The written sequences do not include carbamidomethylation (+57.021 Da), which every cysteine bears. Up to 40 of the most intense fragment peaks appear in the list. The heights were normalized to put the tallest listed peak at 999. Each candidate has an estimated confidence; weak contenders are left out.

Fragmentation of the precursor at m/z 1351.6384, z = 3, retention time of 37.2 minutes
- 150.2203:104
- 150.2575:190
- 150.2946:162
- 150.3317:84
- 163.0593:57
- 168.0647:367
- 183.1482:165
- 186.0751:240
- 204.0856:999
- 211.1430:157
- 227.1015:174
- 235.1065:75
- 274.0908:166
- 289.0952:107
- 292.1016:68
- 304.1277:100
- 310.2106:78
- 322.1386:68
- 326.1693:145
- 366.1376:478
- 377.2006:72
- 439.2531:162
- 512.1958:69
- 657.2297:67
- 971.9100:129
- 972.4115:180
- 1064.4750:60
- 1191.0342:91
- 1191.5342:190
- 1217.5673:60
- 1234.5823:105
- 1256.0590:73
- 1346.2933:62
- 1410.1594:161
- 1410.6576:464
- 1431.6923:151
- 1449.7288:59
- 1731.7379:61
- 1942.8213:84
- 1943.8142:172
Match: YASICQQNGLVPIVEPEVIPDGDHDLEHCQYVTEK (confidence 0.60); none of these (confidence 0.40)
Precursor neutral mass: 4051.893 Da
Labelled peaks:
235.1065 b2
304.1277 b3-H2O
322.1386 b3
377.2006 y3
971.9100 y16²⁺
972.4115 y16²⁺ isotope
1064.4750 y8
1191.0342 y20²⁺
1191.5342 y20²⁺ isotope
1217.5673 b11-NH3
1234.5823 b11
1410.1594 y24²⁺
1410.6576 y24²⁺ isotope
1942.8213 y16
1943.8142 y16 isotope

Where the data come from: Proteolytic enzyme: trypsin. Ions fragmented via HCD.